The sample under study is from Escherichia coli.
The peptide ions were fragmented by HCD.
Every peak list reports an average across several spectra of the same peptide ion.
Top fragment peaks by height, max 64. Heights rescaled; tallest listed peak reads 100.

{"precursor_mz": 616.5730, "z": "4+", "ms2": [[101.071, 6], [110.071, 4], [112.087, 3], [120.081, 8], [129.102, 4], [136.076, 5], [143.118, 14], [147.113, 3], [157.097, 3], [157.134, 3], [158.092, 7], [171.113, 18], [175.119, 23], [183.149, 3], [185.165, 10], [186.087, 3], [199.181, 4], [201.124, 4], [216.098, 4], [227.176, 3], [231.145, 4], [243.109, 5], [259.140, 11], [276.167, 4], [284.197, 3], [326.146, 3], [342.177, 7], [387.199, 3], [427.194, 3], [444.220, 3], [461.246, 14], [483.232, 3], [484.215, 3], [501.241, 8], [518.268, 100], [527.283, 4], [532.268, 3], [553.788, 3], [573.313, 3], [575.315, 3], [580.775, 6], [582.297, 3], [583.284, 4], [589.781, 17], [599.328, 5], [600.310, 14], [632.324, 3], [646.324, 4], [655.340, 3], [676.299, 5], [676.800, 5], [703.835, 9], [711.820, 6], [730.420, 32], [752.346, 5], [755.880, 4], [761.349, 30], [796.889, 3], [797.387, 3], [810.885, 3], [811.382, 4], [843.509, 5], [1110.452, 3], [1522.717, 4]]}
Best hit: VALQDAGLSVSDIDDVILVGGQTR + a sodium ion in place of a proton (+21.982 Da) (site open)
Reliability: 90%
From protein: Chaperone protein DnaK (dnaK, P0A6Y8)
Explained peaks:
mz,ion
175.12,y1
276.17,y2
461.25,y4
518.27,y5
730.42,y7
843.51,y8
171.11,b2
284.20,b3
527.28,b5
655.34,b7
158.09,y1-NH3
259.14,y2-NH3
387.20,y3-NH3
444.22,y4-NH3
501.24,y5-NH3
599.33,y6-H2O
600.31,y6-NH3
143.12,a2
129.10,VG-CO internal
157.10,VG internal
186.09,GQ internal
199.18,IL-CO internal
201.12,LS internal
227.18,IL internal
243.11,GGQ internal
342.18,VGGQ internal
101.07,immonium Q
112.09,immonium R-NH3